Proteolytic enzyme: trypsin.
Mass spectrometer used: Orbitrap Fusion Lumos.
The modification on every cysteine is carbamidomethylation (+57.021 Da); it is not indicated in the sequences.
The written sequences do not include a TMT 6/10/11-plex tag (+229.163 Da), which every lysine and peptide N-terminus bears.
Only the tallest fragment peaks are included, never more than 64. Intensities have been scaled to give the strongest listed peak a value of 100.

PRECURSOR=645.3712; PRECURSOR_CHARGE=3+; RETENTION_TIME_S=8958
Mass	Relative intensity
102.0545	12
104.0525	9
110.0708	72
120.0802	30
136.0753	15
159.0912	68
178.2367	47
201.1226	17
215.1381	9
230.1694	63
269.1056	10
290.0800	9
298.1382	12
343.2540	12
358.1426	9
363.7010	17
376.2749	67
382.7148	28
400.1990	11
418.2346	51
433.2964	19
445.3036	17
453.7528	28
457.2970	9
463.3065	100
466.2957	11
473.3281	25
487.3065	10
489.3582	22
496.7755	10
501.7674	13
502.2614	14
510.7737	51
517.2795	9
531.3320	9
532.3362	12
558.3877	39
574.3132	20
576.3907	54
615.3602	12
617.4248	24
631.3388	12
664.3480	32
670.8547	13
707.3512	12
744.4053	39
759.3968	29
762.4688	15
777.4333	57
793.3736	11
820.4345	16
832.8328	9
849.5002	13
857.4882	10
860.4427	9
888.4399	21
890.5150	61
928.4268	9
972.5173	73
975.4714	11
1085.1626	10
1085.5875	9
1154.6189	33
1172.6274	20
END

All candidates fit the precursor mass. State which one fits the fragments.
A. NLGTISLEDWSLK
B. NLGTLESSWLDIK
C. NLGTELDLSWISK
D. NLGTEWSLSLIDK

Best fit: C

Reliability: 0.98
Peak assignments: 376.2749 (y(1)); 463.3065 (y(2)); 576.3907 (y(3)); 762.4688 (y(4)); 849.5002 (y(5)); 457.2970 (b(2)); 615.3602 (b(4)); 744.4053 (b(5)); 857.4882 (b(6)); 972.5173 (b(7)); 1172.6274 (b(9)); 1154.6189 (b(9)-H2O); 102.0545 (imm(E)); 159.0912 (imm(W)); 230.1694 (cleaved tag)